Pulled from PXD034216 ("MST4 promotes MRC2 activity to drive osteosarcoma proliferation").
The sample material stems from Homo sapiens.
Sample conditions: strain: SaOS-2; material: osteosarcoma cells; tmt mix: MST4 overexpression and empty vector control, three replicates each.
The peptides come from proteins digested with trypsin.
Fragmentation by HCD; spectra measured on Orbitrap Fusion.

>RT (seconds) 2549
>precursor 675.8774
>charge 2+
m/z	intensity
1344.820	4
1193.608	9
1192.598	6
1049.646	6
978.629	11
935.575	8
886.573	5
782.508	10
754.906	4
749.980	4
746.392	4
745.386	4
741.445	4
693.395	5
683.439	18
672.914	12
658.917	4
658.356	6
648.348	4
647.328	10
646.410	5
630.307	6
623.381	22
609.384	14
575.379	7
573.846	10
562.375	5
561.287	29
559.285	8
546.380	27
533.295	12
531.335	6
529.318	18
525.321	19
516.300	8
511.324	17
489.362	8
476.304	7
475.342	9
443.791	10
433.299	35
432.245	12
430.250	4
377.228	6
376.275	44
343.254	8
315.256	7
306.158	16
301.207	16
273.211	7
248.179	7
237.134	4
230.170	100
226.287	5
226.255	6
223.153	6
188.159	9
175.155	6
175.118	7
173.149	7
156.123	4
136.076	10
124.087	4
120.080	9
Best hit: (+229.16)-AEEVWMK(+229.16)
Estimated probability: 0.90
Formula: C56[13C]8H101N11[15N]2O16S; Calculated monoisotopic mass: 1349.7419 Da; Error: -1.2 ppm; Bond coverage: 5 of 6; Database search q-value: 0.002; Protein match: DNA repair endonuclease XPF (ERCC4, Q92889); Species: Homo sapiens; Measured neutral mass: 1349.740 Da
Identified fragments:
* 230.170 = cleaved tag
* 273.211 = a1
* 301.207 = b1
* 376.275 = y1
* 430.250 = b2
* 559.285 = b3
* 658.356 = b4
* 693.395 = y3